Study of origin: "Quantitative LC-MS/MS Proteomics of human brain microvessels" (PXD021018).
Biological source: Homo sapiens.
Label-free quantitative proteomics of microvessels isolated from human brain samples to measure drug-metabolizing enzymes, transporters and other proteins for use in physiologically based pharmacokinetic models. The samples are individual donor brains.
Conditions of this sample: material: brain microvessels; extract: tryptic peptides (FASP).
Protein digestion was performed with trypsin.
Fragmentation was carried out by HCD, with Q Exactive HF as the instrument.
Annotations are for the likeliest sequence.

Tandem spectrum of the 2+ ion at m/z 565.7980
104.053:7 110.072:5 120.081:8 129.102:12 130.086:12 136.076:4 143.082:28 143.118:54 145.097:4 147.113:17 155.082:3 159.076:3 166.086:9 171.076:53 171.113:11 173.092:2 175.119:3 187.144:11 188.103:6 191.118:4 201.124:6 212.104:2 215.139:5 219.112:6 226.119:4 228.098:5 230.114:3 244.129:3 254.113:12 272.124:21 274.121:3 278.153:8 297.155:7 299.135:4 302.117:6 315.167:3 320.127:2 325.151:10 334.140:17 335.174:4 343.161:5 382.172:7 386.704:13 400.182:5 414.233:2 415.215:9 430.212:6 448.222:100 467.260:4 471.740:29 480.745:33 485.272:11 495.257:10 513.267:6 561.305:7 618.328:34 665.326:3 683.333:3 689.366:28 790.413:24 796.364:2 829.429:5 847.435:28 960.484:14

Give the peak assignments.
y1 at 147.113 | y2 at 278.153 | y3 at 335.174 | y4 at 448.222 | y5 at 561.305 | y6 at 618.328 | y7 at 689.366 | y8 at 790.413 | y9 at 847.435 | y10 at 960.484 | y10++ at 480.745 | b2 at 171.113 | b6 at 513.267 | y1-H2O at 129.102 | y1-NH3 at 130.086 | y4-H2O at 430.212 | y8-H2O++ at 386.704 | y9-H2O at 829.429 | y9-H2O++ at 415.215 | y10-H2O++ at 471.740 | b6-H2O at 495.257 | a2 at 143.118 | a6 at 485.272 | P[Oxidation]G-CO internal at 143.082 | TA-CO internal at 145.097 | TA-H2O internal at 155.082 | GT internal at 159.076 | P[Oxidation]G internal at 171.076 | TA internal at 173.092 | GTA-H2O internal at 212.104 | GTA internal at 230.114 | P[Oxidation]GT-H2O internal at 254.113 | P[Oxidation]GT internal at 272.124 | P[Oxidation]GM internal at 302.117 | P[Oxidation]GTA internal at 343.161 | P[Oxidation]GTAG internal at 400.182 | imm. M at 104.053

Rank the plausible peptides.
GLP[Oxidation]GTAGLP[Oxidation]GMK 0.90

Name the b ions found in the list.
b2 and b6.

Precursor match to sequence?
Theoretical m/z 565.7973; mass error +1.2 ppm.